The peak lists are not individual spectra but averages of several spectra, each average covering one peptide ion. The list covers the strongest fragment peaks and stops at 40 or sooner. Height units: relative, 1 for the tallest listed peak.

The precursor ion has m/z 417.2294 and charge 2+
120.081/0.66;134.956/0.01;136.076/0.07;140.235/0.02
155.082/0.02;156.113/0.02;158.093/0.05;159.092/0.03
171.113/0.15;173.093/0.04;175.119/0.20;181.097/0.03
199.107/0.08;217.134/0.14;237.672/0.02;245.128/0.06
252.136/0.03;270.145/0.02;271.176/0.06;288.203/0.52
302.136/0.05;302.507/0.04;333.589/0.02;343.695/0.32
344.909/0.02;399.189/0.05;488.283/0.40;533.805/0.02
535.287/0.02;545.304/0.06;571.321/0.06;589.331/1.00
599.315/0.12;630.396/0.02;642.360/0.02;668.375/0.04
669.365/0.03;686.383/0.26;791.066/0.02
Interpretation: FPTAEIR
Confidence in the match: secure
Calculated monoisotopic mass: 832.4443 Da; Matched intensity: 89%; Protein's organism: Escherichia coli
Explained peaks:
| m/z | ion |
|---|---|
| 120.081 | imm. F |
| 155.082 | internal-TA-H2O |
| 158.093 | y1-NH3 |
| 171.113 | internal-PT-CO |
| 173.093 | internal-TA |
| 175.119 | y1 |
| 181.097 | internal-PT-H2O |
| 199.107 | internal-PT |
| 217.134 | a2 |
| 245.128 | b2 |
| 252.136 | internal-PTA-H2O |
| 270.145 | internal-PTA |
| 271.176 | y2-NH3 |
| 288.203 | y2 |
| 302.136 | internal-TAE |
| 343.695 | y6^2 |
| 399.189 | internal-PTAE |
| 488.283 | y4 |
| 571.321 | y5-H2O |
| 589.331 | y5 |
| 668.375 | y6-H2O |
| 686.383 | y6 |

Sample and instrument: The sample analysed here came from Escherichia coli. Fragmentation used: HCD.